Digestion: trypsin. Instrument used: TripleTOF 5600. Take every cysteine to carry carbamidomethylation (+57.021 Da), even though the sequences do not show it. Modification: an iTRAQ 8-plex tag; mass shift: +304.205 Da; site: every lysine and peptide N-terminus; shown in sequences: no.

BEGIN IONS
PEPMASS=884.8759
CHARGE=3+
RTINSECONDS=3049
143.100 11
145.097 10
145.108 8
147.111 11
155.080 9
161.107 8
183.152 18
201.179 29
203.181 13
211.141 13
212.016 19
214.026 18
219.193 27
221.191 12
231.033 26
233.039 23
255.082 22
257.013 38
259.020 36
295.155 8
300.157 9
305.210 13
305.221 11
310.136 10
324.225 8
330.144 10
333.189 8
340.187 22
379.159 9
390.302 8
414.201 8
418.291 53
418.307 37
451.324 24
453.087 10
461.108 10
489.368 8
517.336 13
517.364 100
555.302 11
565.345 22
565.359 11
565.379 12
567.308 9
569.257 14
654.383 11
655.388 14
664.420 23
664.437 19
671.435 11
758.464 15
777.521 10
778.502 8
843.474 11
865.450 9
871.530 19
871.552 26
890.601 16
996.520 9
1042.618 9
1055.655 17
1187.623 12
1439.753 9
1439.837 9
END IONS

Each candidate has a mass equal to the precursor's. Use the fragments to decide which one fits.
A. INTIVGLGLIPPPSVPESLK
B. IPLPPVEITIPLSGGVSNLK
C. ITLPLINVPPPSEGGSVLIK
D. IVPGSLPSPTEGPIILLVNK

IVPGSLPSPTEGPIILLVNK, labeled D. Tally of matched b and y ions: 2 for A, 2 for B, 2 for C and 11 for D.

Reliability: 0.99
Annotated peaks: 305.210 intact tag, 324.225 int. PII, 390.302 a1, 418.291 b1, 451.324 y1, 489.368 a2, 517.364 b2, 565.359 y2, 569.257 int. PSPTEG, 664.437 y3, 671.435 b4, 758.464 b5, 777.521 y4, 871.552 b6, 890.601 y5, 1055.655 b8